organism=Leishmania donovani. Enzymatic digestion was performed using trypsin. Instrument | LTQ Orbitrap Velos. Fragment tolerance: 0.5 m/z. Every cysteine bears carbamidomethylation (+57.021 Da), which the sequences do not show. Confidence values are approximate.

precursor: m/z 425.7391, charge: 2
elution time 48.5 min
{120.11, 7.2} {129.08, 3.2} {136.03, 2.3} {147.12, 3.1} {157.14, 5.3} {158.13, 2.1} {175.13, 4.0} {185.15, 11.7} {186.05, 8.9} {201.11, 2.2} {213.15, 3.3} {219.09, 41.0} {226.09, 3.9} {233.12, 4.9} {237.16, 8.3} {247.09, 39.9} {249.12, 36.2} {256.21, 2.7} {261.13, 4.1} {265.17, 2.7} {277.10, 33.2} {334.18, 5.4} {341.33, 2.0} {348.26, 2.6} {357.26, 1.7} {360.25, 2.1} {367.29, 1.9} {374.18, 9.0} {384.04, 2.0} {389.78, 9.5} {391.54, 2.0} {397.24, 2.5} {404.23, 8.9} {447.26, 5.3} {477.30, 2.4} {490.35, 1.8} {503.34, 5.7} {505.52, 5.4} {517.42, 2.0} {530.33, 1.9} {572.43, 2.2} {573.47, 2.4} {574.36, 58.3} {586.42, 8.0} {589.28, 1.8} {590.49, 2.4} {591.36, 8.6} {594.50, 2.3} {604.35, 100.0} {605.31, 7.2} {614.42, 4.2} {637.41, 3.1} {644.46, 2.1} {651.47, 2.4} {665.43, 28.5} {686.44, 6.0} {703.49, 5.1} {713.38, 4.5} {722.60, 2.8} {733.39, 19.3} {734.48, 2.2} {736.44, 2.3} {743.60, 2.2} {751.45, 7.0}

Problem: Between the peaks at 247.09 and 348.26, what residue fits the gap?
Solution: The match is threonine (T): gap 101.17, residue mass 101.05.

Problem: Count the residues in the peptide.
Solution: 7 amino acid residues.

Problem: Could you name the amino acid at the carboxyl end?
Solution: K = lysine.

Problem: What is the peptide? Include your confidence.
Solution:
- VFTEINK, 99%

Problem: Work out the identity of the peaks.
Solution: 120.11 (F immonium), 129.08 (y1-H2O), 147.12 (y1), 219.09 (a2), 247.09 (b2), 261.13 (y2), 348.26 (b3), 357.26 (y3-NH3), 374.18 (y3), 477.30 (b4), 503.34 (y4), 586.42 (y5-H2O), 604.35 (y5), 605.31 (y5 isotope), 686.44 (b6-H2O), 733.39 (y6-H2O), 751.45 (y6)